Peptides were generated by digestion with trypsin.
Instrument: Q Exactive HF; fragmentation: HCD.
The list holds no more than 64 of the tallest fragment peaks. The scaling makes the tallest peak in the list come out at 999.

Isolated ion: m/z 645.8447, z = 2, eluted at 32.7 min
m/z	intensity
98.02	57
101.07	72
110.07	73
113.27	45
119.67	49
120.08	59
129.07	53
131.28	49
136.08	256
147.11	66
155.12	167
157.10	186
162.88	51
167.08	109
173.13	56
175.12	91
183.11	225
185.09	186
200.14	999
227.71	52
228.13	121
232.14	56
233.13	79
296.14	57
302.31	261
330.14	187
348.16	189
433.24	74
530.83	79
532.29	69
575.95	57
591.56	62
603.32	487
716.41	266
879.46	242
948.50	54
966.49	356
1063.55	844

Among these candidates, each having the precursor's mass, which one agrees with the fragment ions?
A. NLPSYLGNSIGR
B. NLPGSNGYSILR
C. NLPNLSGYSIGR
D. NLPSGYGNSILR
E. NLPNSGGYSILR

A
The number of matched b and y ions is 9 for A, 5 for B, 6 for C, 6 for D and 5 for E.

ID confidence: confident, 99%
Annotation: {"175.12": "y1", "232.14": "y2", "603.32": "y6", "716.41": "y7", "879.46": "y8", "966.49": "y9", "1063.55": "y10", "532.29": "y10 2+", "228.13": "b2", "948.50": "y9-H2O", "200.14": "a2", "157.10": "int PS-CO", "167.08": "int PS-H2O", "185.09": "int PS", "330.14": "int PSY-H2O", "348.16": "int PSY", "136.08": "imm(Y)"}